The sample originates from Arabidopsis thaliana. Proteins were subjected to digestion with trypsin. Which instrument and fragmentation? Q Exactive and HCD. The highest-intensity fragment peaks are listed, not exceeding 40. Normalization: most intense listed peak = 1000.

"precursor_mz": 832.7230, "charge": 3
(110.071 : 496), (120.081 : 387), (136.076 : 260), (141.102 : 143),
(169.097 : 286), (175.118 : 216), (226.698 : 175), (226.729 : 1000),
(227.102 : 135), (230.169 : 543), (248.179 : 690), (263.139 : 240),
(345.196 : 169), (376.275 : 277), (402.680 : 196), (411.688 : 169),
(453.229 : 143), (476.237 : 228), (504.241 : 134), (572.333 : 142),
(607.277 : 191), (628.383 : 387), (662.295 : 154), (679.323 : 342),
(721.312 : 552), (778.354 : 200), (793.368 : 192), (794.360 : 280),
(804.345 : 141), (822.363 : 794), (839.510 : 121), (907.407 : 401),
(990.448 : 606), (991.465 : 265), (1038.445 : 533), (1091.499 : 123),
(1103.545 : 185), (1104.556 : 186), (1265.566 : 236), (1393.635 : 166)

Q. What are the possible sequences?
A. (tmt)-DMMNTPAIQNLMNNPEFMR
Probability: 99%

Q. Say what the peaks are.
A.
  175.118 y1 +R
  453.229 y3 +FM
  679.323 y5 +PE
  793.368 y6 +N
  907.407 y7 +N
  1038.445 y8 +M
  1265.566 y10 +NL
  1393.635 y11 +Q
  345.196 b1 +(tmt)-D
  476.237 b2 +M
  607.277 b3 +M
  721.312 b4 +N
  822.363 b5 +T
  990.448 b7 +PA
  1103.545 b8 +I
  662.295 y5-NH3
  804.345 b5-H2O
  141.102 int PA-CO
  169.097 int PA
  227.102 int PE
  120.081 imm F
  230.169 cleaved tag
  991.465 b7 13C
  1104.556 b8 13C

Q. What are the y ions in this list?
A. y1, y3, y5, y6, y7, y8, y10 and y11.

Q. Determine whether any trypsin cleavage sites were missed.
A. The peptide contains none.